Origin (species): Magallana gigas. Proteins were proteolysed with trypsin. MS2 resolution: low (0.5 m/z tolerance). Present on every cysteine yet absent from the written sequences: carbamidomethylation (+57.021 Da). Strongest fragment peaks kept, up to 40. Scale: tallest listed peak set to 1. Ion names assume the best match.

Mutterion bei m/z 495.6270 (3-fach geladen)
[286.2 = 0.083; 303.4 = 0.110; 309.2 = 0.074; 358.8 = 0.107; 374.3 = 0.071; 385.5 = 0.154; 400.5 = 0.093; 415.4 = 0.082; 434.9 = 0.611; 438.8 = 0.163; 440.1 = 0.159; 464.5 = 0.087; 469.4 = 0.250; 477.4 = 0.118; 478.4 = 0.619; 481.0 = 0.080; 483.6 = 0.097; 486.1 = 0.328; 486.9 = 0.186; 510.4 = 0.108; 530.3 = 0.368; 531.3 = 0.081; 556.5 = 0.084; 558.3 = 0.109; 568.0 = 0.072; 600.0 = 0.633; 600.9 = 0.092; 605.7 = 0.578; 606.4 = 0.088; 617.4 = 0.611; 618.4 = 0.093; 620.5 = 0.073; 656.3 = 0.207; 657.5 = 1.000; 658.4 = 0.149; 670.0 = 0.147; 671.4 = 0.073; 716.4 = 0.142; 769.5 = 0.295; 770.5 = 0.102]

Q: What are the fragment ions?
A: {"309.2": "y7^2", "358.8": "y8^2", "374.3": "y4", "385.5": "b7^2", "415.4": "y9^2", "434.9": "b8^2", "478.4": "b9^2", "530.3": "y6", "531.3": "y6 isotope", "556.5": "b11^2", "617.4": "y7", "618.4": "y7 isotope", "620.5": "b13^2", "656.3": "b6", "670.0": "b14^2 or y14-18^2", "716.4": "y8", "769.5": "b7", "770.5": "b7 isotope"}

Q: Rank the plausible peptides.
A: KIEDVALVSGVGAVK
How sure: 0.99

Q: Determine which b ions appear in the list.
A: b6, b7, b8, b9, b11 and b13.

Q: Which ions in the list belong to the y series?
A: y4, y6, y7, y8 and y9.